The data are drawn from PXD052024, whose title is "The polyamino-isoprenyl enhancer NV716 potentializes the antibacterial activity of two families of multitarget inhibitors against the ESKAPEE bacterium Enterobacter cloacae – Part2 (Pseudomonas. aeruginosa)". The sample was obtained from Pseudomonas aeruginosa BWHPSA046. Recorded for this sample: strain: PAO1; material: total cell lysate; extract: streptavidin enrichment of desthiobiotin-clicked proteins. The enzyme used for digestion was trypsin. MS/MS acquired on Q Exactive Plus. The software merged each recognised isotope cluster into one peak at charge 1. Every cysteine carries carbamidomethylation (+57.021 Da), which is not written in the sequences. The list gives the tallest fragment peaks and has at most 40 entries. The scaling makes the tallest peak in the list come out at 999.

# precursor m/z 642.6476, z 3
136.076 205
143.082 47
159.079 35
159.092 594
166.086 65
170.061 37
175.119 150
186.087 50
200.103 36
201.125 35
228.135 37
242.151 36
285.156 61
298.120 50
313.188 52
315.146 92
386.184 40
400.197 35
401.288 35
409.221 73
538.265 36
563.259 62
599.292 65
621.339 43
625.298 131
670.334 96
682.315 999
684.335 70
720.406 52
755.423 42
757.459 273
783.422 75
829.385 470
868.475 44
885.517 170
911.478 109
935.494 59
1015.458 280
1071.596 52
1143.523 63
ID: VGQWQALQWFGSEAYR
Est. probability: 99%
Error: -0.5 ppm | Bond coverage: 11 of 15 | Precursor neutral mass: 1924.921 Da | Residues whose order the peaks leave open: V1-Q3, W4-Q5, A14-Y15
Matched peaks:
m/z 175.119: y(1) +R
m/z 409.221: y(3) +AY
m/z 538.265: y(4) +E
m/z 625.298: y(5) +S
m/z 682.315: y(6) +G
m/z 829.385: y(7) +F
m/z 1015.458: y(8) +W
m/z 1143.523: y(9) +Q
m/z 285.156: b(3) +VGQ
m/z 599.292: b(5) +WQ
m/z 670.334: b(6) +A
m/z 783.422: b(7) +L
m/z 911.478: b(8) +Q
m/z 563.259: y(9)-H2O++
m/z 755.423: a(7)
m/z 186.087: internal GQ
m/z 200.103: internal QA
m/z 242.151: internal LQ
m/z 313.188: internal QAL
m/z 315.146: internal QW
m/z 386.184: internal WQA
m/z 136.076: Y immonium
m/z 159.092: W immonium